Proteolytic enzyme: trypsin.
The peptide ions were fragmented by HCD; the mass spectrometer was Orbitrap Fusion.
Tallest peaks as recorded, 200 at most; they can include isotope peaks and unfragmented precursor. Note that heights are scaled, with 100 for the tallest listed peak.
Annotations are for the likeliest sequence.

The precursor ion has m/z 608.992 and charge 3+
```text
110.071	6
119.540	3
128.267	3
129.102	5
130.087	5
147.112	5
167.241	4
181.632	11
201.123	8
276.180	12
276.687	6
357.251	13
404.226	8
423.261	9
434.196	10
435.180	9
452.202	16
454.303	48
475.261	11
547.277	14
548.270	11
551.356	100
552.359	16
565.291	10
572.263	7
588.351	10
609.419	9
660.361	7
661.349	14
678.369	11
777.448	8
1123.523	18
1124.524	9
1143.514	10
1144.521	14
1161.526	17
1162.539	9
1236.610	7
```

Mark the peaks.
110.071 [imm(H)] | 129.102 [y1-H2O] | 130.087 [y1-NH3] | 147.112 [y1] | 276.180 [y5 2+] | 357.251 [y3] | 435.180 [b3] | 454.303 [y4] | 548.270 [b4] | 551.356 [y5] | 552.359 [y5 M+1] | 572.263 [b10-H2O 2+] | 661.349 [b5] | 1143.514 [b10-H2O] | 1144.521 [b10-NH3] | 1161.526 [b10] | 1162.539 [b10 M+1]

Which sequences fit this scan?
[Gln->pyro-Glu]-QWHIIVNGDDIPPPIK
Match confidence: almost certain

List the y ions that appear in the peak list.
y1, y3, y4 and y5.